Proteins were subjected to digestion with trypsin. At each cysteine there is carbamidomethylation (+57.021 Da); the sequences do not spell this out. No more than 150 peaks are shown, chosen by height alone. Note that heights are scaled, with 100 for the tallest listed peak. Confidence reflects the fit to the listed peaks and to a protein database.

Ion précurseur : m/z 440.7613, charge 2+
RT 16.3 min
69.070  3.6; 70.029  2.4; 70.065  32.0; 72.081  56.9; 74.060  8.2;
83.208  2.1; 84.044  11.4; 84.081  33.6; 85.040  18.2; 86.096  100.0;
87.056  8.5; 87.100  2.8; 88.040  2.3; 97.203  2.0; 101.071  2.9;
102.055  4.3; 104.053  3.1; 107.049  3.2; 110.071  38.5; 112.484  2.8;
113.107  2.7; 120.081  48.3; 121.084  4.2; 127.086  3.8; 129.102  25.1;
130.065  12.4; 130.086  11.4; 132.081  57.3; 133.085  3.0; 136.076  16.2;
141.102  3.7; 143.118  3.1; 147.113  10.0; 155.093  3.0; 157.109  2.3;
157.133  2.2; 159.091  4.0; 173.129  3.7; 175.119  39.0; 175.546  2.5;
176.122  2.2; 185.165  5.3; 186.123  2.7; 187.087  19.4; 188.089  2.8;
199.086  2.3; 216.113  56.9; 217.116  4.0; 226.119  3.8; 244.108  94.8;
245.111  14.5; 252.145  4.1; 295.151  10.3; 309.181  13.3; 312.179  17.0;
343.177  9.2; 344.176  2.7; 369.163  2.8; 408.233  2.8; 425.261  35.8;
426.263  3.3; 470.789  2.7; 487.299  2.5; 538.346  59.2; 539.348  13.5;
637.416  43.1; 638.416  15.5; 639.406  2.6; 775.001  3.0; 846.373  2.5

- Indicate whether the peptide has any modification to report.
  Nope.

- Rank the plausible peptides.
  GWVLLHR
Confidence: 99%
Other contenders: -

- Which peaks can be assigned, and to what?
    72.081 imm. V
  86.096 imm. L/I
  87.100 imm. L/I isotope
  110.071 imm. H
  157.109 y1-H2O
  159.091 imm. W
  175.119 y1
  176.122 y1 isotope
  216.113 a2
  217.116 a2 isotope
  244.108 b2
  245.111 b2 isotope
  295.151 y2-NH3
  312.179 y2
  343.177 b3
  408.233 y3-NH3
  425.261 y3
  426.263 y3 isotope
  538.346 y4
  539.348 y4 isotope
  637.416 y5
  638.416 y5 isotope

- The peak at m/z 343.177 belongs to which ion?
  The peak at m/z 343.177 is b3: the first 3 residues (GWV), charge 1+.

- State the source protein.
  RNA pseudouridylate synthase (B0X41_05635, A0A2A6WQA6, Helicobacter pylori), residues 85 to 91 (shared; other genes: 18).

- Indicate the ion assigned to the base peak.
  m/z 86.096 is labelled imm. L/I, which refers to the immonium ion of leucine or isoleucine.

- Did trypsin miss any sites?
  There are none.